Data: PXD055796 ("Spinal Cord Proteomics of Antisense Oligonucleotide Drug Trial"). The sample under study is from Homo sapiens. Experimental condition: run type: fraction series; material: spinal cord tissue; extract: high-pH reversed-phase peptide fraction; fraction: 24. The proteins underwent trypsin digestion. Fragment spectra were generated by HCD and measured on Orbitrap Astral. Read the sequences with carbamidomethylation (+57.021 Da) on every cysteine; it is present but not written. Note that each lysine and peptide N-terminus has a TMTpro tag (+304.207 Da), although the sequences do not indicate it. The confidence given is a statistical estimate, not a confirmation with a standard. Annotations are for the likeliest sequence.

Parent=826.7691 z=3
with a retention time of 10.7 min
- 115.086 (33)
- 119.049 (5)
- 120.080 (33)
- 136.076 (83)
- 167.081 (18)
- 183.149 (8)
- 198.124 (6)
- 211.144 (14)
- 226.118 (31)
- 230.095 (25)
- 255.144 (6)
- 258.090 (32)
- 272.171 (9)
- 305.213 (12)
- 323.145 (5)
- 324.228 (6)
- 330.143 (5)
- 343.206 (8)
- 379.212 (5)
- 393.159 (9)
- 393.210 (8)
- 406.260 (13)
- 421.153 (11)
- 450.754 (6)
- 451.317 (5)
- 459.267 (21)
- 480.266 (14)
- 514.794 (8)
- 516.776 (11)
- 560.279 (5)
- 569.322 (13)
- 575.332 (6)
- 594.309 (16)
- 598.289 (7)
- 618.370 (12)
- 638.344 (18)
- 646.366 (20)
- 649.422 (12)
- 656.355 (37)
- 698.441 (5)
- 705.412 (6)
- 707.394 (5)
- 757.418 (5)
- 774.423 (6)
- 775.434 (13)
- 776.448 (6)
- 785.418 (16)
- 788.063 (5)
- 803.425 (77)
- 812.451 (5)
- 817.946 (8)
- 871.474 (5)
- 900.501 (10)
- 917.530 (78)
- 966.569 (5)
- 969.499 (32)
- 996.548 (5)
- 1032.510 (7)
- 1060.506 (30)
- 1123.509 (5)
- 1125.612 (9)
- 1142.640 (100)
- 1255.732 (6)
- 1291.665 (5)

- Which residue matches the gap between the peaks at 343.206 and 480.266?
  Peak-to-peak difference 137.060; matches histidine (H), residue mass 137.059.

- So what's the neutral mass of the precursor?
  2477.285 Da = 3 × (m/z − 1.00728).

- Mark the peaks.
  m/z 1142.640: y10
m/z 136.076: imm Y
m/z 917.530: y8
m/z 803.425: b4
m/z 656.355: b3
m/z 120.080: imm F
m/z 258.090: internal PC
m/z 226.118: internal PQ
m/z 1060.506: b6
m/z 230.095: internal PC-CO
m/z 459.267: y8++
m/z 646.366: internal PLINHA
m/z 638.344: b3-H2O
m/z 594.309: y5
m/z 785.418: b4-H2O
m/z 480.266: y4
m/z 211.144: internal LP
m/z 569.322: b2
m/z 406.260: b1
m/z 775.434: a4
m/z 305.213: cleaved tag
m/z 421.153: internal PCY
m/z 900.501: y8-NH3
m/z 1125.612: y10-NH3
m/z 272.171: y2
m/z 343.206: y3
m/z 183.149: internal LP-CO
m/z 1032.510: a6
m/z 575.332: internal PLINH
m/z 324.228: internal PLI
m/z 450.754: y8-NH3++
m/z 198.124: internal PQ-CO
m/z 255.144: y2-NH3
m/z 1255.732: y11
m/z 707.394: y6
m/z 323.145: internal NHA

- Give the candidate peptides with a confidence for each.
    TYSFPCYLPQPLINHAPR (99%)